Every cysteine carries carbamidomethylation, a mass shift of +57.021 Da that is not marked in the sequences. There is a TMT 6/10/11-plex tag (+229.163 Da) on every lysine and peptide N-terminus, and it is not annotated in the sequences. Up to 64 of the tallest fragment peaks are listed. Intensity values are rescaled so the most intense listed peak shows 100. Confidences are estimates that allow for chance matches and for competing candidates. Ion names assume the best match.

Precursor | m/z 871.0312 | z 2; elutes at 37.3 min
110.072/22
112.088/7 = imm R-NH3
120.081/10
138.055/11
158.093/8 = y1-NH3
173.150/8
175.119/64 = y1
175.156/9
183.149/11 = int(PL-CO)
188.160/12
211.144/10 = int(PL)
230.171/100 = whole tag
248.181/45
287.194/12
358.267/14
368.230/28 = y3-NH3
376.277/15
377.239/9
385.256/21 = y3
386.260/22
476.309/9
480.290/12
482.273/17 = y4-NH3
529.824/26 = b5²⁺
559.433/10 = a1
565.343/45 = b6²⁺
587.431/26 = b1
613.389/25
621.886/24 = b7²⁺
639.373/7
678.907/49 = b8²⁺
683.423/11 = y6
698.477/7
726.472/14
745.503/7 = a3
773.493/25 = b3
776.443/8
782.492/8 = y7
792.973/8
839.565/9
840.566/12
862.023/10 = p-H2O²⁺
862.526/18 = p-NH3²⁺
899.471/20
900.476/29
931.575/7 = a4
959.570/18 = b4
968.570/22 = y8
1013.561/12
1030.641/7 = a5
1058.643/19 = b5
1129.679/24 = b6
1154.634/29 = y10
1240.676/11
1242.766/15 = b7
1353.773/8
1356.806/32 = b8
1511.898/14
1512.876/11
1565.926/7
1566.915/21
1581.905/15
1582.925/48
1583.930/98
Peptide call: KGEWVALNPLR (prob. 0.99)
PTMs: only the fixed ones; Elemental formula: C75[13C]8H135N19[15N]2O19; Calculated monoisotopic mass: 1740.0452 Da; Precursor error: +1.5 ppm; Matched intensity: 54%; Bonds covered: 8 of 10; Protein: Complement factor H (CFH, P08603); Protein positions: 68-78; Order taken from the database: G2-E3, P9-L10

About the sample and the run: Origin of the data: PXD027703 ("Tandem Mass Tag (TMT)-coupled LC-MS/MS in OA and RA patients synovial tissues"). In terms of species, the sample is from Homo sapiens. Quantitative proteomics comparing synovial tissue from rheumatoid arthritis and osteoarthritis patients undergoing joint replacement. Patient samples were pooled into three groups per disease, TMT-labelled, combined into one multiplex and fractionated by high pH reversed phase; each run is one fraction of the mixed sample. Recorded for this sample: run type: fraction series; material: synovial tissue; mixed groups: rheumatoid arthritis pools and osteoarthritis pools; extract: high pH reversed-phase peptide fraction. The sample was digested using trypsin. Spectra from Q Exactive, fragmentation method HCD.